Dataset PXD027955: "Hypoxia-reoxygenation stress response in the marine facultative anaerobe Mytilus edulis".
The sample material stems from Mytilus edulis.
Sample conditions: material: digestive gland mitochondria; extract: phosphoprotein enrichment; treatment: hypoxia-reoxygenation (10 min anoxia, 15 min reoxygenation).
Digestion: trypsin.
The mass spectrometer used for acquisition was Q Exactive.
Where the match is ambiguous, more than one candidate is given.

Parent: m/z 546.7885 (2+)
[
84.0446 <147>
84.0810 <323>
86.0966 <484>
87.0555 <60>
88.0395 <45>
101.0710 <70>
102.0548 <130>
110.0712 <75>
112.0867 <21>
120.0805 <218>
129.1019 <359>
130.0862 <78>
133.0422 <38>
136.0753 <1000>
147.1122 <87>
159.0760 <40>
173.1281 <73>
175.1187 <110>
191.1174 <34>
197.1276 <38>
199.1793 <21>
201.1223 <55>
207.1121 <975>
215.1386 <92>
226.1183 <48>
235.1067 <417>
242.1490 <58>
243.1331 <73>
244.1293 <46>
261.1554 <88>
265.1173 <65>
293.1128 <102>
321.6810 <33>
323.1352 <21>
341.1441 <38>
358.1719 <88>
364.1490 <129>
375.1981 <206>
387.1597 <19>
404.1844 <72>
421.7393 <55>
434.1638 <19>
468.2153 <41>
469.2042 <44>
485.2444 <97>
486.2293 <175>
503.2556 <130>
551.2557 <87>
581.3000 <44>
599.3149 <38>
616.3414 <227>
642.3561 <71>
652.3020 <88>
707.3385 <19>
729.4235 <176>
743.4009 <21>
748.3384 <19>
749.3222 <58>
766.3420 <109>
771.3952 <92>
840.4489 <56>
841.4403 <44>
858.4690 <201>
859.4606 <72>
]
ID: AYELLQNNK
ID confidence: 0.99
Runners-up: none
Elemental formula: C48H77N13O16 | Share of listed intensity explained: 77% | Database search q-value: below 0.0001 | Measured neutral mass: 1091.562 Da
Assigned peaks:
136.0753 → Imm-Y
207.1121 → a2
86.0966 → Imm-L/I
235.1067 → b2
129.1019 → y1-H2O
84.0810 → Imm-K-NH3
616.3414 → y5
375.1981 → y3
858.4690 → y7
729.4235 → y6
486.2293 → y4-NH3
84.0446 → Imm-E-H2O
503.2556 → y4
102.0548 → Imm-E
364.1490 → b3
293.1128 → int(YE)
485.2444 → y4-H2O
215.1386 → int(EL-CO)
358.1719 → y3-NH3
261.1554 → y2
147.1122 → y1
130.0862 → y1-NH3
243.1331 → int(EL)
101.0710 → Imm-Q
265.1173 → int(YE-CO)
87.0555 → Imm-N
242.1490 → int(LQ)
840.4489 → y7-H2O
244.1293 → y2-NH3
841.4403 → y7-NH3
599.3149 → y5-NH3